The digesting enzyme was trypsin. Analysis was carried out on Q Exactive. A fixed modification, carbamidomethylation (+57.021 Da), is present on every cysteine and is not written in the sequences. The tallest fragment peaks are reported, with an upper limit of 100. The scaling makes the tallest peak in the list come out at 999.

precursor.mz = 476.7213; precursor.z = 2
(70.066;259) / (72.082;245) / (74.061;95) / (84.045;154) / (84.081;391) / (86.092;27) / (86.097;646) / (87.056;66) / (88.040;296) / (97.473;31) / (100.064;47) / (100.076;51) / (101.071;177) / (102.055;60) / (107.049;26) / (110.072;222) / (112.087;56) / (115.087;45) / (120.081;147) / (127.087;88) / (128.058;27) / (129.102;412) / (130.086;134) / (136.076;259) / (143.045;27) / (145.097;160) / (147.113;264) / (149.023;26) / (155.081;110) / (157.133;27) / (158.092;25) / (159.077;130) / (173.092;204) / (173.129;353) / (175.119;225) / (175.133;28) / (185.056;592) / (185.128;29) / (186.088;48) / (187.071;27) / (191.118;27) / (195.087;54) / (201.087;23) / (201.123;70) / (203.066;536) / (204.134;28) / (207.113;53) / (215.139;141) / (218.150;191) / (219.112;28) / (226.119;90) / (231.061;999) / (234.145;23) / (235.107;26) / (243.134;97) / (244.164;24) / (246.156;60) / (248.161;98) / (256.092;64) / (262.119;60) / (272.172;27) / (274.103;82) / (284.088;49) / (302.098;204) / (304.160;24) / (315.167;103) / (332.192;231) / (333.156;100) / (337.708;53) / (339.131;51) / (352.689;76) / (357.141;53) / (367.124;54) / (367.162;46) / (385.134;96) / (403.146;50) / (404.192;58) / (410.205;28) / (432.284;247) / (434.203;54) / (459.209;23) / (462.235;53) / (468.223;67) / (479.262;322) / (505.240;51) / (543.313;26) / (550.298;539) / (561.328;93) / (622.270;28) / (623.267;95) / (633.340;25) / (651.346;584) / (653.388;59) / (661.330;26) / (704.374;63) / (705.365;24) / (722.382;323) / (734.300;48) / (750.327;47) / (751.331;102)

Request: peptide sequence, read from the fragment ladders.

The precursor ion (m/z 476.7213, charge 2+) has a neutral mass of 951.428 Da.

y-ion series, C-terminus onward, starting at 19.018 (water plus a proton):
y1 147.113: +128.095 = K
y2 218.150: +71.037 = A
y3 332.192: +114.042 = N
y4 479.262: +147.070 = F
y5 550.298: +71.036 = A
y6 651.346: +101.048 = T
y7 722.382: +71.036 = A
Last y -> MH+ (whole peptide): 230.05 = possibly D + D

For the b series, read from the N-terminus and start from a proton (1.007):
b2 231.061: +230.054 = possibly D + D
b3 302.098: +71.037 = A
b4 403.146: +101.048 = T

Sequence with mass gaps: <230.054>ATAFNAK.

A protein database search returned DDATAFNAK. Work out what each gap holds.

The gap of 230.054 is DD, calculated 230.054.
Total: 951.430 Da calculated, 951.428 Da from the precursor.

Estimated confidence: 99%
Labelled peaks:
m/z 231.06: b2
m/z 651.35: y6
m/z 550.30: y5
m/z 203.07: a2
m/z 129.10: y1-18
m/z 84.08: immonium K-17
m/z 722.38: y7
m/z 479.26: y4
m/z 88.04: a1
m/z 147.11: y1
m/z 332.19: y3
m/z 173.09: internal AT
m/z 302.10: b3
m/z 218.15: y2
m/z 145.10: internal AT-28
m/z 120.08: immonium F
m/z 130.09: y1-17
m/z 159.08: internal DA-28
m/z 155.08: internal AT-18
m/z 315.17: y3-17
m/z 333.16: internal AFN
m/z 385.13: b4-18
m/z 74.06: immonium T
m/z 274.10: a3
m/z 352.69: y7-18^2+
m/z 201.12: y2-17
m/z 87.06: immonium N
m/z 704.37: y7-18
m/z 262.12: internal FN
m/z 404.19: internal AFNA
m/z 434.20: internal TAFN
m/z 462.24: y4-17
m/z 403.15: b4
m/z 284.09: b3-18
m/z 186.09: internal NA
m/z 410.21: y8-18^2+
m/z 219.11: internal AF
m/z 191.12: internal AF-28
m/z 187.07: internal DA
m/z 158.09: internal NA-28
m/z 633.34: y6-18